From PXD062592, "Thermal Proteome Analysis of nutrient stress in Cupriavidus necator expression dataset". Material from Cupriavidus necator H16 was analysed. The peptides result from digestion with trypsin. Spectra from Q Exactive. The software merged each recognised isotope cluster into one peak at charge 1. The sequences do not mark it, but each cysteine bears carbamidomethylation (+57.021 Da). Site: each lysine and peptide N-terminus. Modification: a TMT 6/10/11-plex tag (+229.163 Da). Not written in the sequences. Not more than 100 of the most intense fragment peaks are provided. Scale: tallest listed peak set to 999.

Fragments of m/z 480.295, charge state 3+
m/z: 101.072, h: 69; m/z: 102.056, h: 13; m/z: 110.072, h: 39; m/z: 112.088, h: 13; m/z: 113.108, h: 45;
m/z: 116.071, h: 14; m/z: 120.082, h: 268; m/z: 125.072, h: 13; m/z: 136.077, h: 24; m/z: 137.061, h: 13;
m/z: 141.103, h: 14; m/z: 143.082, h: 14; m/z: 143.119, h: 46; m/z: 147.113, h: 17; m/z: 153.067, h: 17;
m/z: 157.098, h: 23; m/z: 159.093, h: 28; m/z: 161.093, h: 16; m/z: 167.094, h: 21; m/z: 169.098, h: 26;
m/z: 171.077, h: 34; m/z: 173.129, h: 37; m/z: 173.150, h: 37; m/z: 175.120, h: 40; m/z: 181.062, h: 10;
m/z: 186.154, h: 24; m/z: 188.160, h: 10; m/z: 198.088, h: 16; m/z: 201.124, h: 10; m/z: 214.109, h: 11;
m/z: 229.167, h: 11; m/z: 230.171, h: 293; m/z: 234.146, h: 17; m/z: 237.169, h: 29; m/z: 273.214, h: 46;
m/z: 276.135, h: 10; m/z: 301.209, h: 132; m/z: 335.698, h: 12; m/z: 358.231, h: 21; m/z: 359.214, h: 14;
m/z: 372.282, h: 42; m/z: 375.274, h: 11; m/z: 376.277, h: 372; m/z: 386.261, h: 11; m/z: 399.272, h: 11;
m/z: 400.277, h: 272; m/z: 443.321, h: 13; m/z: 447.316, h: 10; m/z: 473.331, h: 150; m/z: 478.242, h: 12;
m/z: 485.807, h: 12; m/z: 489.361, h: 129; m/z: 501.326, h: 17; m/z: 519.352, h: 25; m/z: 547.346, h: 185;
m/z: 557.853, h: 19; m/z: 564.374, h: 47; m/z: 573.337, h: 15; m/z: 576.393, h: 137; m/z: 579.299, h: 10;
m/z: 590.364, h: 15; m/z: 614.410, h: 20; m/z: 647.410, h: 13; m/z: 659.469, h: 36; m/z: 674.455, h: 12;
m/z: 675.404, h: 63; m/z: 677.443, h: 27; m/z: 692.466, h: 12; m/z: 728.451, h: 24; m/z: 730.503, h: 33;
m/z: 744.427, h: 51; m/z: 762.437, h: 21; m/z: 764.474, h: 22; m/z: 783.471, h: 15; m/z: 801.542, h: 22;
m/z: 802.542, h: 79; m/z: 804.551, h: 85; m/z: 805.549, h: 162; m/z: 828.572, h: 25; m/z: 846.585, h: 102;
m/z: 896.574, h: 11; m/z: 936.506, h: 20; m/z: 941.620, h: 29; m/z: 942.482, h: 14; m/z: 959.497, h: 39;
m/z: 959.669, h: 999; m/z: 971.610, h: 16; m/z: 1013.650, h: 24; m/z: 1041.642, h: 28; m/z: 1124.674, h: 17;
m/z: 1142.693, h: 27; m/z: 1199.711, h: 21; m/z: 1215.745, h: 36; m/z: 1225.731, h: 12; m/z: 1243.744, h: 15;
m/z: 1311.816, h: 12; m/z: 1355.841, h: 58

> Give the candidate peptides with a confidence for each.
AVFQSTSIK 99%

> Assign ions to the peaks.
101.07 → imm. Q
120.08 → imm. F
230.17 → cleaved tag
273.21 → a1
301.21 → b1
372.28 → a2
376.28 → y1
400.28 → b2
489.36 → y2
519.35 → a3
547.35 → b3
576.39 → y3
647.41 → a4
675.40 → b4
677.44 → y4
744.43 → b5-18
762.44 → b5
764.47 → y5

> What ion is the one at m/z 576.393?
m/z 576.393 is identified as y3, representing the last 3 residues (SIK), charge 1+.

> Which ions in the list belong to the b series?
b1, b2, b3, b4 and b5.

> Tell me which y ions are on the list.
y1, y2, y3, y4 and y5.

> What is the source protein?
Polyisoprenoid-binding protein (H16_A3122, Q0K724), residues 105 to 113.